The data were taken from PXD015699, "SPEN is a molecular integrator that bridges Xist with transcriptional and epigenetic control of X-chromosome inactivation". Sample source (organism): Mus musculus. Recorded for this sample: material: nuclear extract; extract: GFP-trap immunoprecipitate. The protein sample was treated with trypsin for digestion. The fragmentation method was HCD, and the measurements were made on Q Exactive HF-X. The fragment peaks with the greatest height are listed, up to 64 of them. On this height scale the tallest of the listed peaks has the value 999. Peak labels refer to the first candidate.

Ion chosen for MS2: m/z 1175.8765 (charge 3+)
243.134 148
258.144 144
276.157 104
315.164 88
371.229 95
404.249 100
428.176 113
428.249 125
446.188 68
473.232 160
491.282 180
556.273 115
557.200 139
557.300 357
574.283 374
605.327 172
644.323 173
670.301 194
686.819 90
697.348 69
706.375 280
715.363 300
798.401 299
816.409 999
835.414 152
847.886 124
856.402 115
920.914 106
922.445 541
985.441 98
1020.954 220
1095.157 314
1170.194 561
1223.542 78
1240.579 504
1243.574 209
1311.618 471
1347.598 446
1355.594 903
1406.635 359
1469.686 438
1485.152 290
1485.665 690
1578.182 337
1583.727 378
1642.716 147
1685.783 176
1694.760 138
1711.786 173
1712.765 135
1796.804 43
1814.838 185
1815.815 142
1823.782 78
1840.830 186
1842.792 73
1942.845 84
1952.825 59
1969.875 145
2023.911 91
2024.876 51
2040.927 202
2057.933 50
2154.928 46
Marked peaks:
276.16  y2
404.25  y3
491.28  y4
605.33  y5
706.38  y6
835.41  y7
922.45  y8
1240.58  y11
1311.62  y12
1469.69  y14
1583.73  y15
1711.79  y16
856.40  y16^2
1840.83  y17
920.91  y17^2
1969.88  y18
985.44  y18^2
2040.93  y19
1020.95  y19^2
1355.59  y25^2
1485.15  y28^2
1578.18  y30^2
1095.16  y31^3
243.13  b2
371.23  b3
428.25  b4
557.30  b5
644.32  b6
715.36  b7
816.41  b8
1243.57  b12
686.82  b13^2
1685.78  b16
1814.84  b17
258.14  y2-H2O
1223.54  y11-NH3
1694.76  y16-NH3
847.89  y16-NH3^2
1823.78  y17-NH3
1952.83  y18-NH3
697.35  b7-H2O
798.40  b8-H2O
1796.80  b17-H2O
1170.19  precursor-NH3^3
315.16  internal EKG
428.18  internal PSNE
670.30  internal PSNEEI
1485.67  y28^2+i
Proposed peptides:
* LEKGESATPSNEEIAEEQNGTANGFSETNSKEK (confident, 99%)
PTMs: none
Molecular formula: C144H229N41O62
Calculated monoisotopic mass: 3524.6027 Da
Explained intensity: 83%
Bonds covered: 24 of 32
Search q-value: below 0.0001
Precursor neutral mass: 3524.608 Da
Order not shown by the fragments: L1-E2, P9-E12, G20-T21, N23-F25, E32-K33